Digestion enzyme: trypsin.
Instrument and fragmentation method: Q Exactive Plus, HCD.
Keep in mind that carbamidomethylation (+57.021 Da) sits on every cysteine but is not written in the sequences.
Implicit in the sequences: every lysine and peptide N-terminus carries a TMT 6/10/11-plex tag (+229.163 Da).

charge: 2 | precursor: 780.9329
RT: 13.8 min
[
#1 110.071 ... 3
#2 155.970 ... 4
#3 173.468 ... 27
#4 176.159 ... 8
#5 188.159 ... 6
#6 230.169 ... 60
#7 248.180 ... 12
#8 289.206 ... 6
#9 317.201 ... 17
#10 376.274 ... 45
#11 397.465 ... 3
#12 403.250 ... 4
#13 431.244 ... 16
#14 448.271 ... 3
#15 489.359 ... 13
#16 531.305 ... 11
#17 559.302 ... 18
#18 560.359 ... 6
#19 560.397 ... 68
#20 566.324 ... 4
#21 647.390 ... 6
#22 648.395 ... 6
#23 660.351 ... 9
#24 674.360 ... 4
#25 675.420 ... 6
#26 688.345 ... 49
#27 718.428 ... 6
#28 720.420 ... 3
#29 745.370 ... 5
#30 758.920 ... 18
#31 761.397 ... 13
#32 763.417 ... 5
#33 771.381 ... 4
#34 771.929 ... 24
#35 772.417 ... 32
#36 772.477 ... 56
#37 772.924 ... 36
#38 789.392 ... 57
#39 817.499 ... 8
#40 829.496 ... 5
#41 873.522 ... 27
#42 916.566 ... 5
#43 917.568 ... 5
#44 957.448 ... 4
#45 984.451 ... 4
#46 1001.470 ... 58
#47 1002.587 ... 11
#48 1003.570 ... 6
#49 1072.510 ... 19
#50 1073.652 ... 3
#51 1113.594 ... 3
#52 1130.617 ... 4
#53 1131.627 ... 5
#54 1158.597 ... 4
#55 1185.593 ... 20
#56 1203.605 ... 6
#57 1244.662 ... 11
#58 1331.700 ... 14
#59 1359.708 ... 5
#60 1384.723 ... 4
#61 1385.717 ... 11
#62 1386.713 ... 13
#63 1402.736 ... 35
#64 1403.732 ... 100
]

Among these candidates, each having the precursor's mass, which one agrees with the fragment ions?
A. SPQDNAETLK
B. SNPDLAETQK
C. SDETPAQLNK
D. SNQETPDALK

D, that is, SNQETPDALK.

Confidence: confident
Identified fragments: 376.27 [y1]; 489.36 [y2]; 560.40 [y3]; 675.42 [y4]; 772.48 [y5]; 873.52 [y6]; 1130.62 [y8]; 1244.66 [y9]; 317.20 [b1]; 431.24 [b2]; 559.30 [b3]; 688.35 [b4]; 789.39 [b5]; 1001.47 [b7]; 1072.51 [b8]; 1185.59 [b9]; 1113.59 [y8-NH3]; 771.38 [b5-H2O]; 984.45 [b7-NH3]; 289.21 [a1]; 403.25 [a2]; 531.31 [a3]; 660.35 [a4]; 761.40 [a5]; 771.93 [parent-H2O++]; 772.42 [parent-NH3++]; 230.17 [cleaved tag]; 772.92 [parent-NH3++ M+1]; 1131.63 [y8 M+1]